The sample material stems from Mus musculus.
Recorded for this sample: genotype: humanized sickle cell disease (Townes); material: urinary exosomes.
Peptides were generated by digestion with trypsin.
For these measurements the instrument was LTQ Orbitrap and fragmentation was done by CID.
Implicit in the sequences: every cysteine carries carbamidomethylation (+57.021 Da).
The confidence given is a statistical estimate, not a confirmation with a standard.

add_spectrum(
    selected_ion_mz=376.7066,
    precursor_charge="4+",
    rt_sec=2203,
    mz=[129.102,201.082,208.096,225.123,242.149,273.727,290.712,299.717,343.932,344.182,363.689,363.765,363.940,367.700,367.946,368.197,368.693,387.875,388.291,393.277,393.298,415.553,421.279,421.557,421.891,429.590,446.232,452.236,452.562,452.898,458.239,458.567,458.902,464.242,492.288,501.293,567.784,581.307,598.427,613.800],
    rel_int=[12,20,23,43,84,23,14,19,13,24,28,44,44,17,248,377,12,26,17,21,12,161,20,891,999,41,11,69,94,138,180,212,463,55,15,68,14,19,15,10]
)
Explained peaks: [(388.291, "y3 +LKK"), (598.427, "y5 +PL"), (299.717, "y5++"), (363.765, "y6++ +K"), (421.279, "y7++ +D"), (501.293, "y8++ +C"), (581.307, "y9++ +C"), (387.875, "y9+++"), (421.557, "y10+++ +T"), (464.242, "y11+++ +Q"), (242.149, "b2 +LQ"), (129.102, "y1-H2O"), (492.288, "y8-H2O++"), (225.123, "b2-NH3"), (421.891, "y10+++ 13C")]
Sequences that fit:
1) LQTCCDKPLLKK [near certain]
Modified residues: only the fixed ones
Elemental formula: C64H114N18O19S2
Calculated mass: 1502.7949 Da
Share of listed intensity explained: 51%
Bond coverage: 8 of 11
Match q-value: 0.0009
Source protein: Albumin (Alb, P07724)
Observed mass: 1502.797 Da